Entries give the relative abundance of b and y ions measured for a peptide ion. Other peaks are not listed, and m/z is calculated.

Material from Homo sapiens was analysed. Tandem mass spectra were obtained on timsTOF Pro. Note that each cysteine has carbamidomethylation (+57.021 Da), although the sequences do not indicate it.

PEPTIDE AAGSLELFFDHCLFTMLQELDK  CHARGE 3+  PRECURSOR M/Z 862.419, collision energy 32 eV
287.135 100 (b4)
642.346 34 (b7)
789.414 61 (b8)
972.455 78 (y15++)
977.466 22 (b17++)
977.497 45 (y8)
1028.997 60 (y16++)

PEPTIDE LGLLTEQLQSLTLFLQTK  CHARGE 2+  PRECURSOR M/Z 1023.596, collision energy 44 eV
284.197 78 (b3)
376.219 83 (y3)
498.329 100 (b5)
636.372 81 (y5)
755.430 49 (b7)
850.503 59 (y7)
868.514 88 (b8)
996.572 62 (b9)
1050.619 14 (y9)
1083.604 88 (b10)
1178.678 73 (y10)

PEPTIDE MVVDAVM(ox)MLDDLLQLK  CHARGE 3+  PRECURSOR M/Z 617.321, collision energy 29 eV
260.197 47 (y2)
330.185 86 (b3)
445.212 68 (b4)
501.340 62 (y4)
516.249 49 (b5)
614.424 95 (y5)
615.317 56 (b6)
618.322 8 (y10++)
729.451 32 (y6)
762.352 57 (b7)
810.423 100 (y14++)
844.477 86 (y7)
893.393 26 (b8)
957.562 58 (y8)
1088.602 26 (y9)
1235.637 32 (y10)

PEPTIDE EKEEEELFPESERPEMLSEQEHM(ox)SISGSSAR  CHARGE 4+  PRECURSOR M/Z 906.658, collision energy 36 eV
589.267 70 (y11++)
764.390 100 (y8)
774.315 75 (b6)
865.399 98 (b14++)
887.399 32 (b7)

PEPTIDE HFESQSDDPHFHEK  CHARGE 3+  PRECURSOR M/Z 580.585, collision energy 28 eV
285.135 4 (b2)
349.174 45 (y5++)
397.701 58 (y6++)
413.214 100 (y3)
414.177 42 (b3)
455.214 43 (y7++)
473.680 50 (b8++)
501.209 44 (b4)
556.244 64 (y9++)
560.283 39 (y4)
590.736 41 (b10++)
620.273 33 (y10++)
629.268 61 (b5)
664.271 42 (b11++)
697.342 55 (y5)
728.310 25 (y12++)
732.800 41 (b12++)
794.394 34 (y6)
797.321 34 (b13++)
801.845 34 (y13++)
831.327 28 (b7)
946.354 29 (b8)
1024.448 29 (y8)
1111.480 33 (y9)